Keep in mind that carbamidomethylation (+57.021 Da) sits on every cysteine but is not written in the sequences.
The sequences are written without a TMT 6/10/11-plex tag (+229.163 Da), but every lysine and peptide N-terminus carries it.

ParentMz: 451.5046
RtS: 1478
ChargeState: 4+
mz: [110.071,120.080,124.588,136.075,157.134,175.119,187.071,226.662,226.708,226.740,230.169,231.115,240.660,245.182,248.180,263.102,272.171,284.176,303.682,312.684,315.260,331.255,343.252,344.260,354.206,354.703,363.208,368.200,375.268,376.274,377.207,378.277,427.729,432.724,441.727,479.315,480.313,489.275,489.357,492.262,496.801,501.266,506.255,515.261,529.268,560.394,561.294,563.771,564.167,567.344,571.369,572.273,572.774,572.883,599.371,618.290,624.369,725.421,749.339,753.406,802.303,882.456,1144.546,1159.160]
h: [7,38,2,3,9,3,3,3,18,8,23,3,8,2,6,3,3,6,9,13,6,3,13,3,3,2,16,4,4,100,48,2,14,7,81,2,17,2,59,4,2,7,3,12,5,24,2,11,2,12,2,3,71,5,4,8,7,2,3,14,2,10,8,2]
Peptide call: IHSGEEFDVALK (confidence 99%)
Chemical formula: C76[13C]8H133N17[15N]2O24
Precursor error: -4.8 ppm
Intensity explained: 80%
Backbone bonds with an ion: 11 of 11
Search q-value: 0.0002
Protein match: Thioredoxin-like protein CDSP32, chloroplastic (CDSP32, Q9SGS4)
Residues: 78-89
Taxon: Arabidopsis thaliana
Residues the ladder does not order: none
Peak identities: 110.071 immonium H | 120.080 immonium F | 187.071 int GE | 230.169 intact tag | 240.660 b2(2+) | 245.182 y2(2+) | 263.102 int FD | 284.176 b3(2+) | 303.682 b4-18(2+) | 312.684 b4(2+) | 315.260 a1 | 343.252 b1 | 344.260 b1 13C | 368.200 b5-18(2+) | 376.274 y1 | 377.207 b5(2+) | 432.724 b6-18(2+) | 441.727 b6(2+) | 480.313 b2 | 489.357 y2 | 506.255 b7-18(2+) | 515.261 b7(2+) | 560.394 y3 | 563.771 b8-18(2+) | 567.344 b3 | 572.774 b8(2+) | 624.369 b4 | 725.421 a5 | 753.406 b5 | 882.456 b6 | 1144.546 b8

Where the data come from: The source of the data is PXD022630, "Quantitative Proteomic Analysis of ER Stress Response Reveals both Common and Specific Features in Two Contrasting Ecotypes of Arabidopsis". Sample species: Arabidopsis thaliana. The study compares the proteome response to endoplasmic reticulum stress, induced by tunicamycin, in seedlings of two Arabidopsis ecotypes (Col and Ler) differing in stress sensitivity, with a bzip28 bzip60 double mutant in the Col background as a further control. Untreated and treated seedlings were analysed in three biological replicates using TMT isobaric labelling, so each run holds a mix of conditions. Conditions of this sample: material: whole seedlings. Proteolytic enzyme: trypsin. Precursors were fragmented using HCD; instrument: Q Exactive.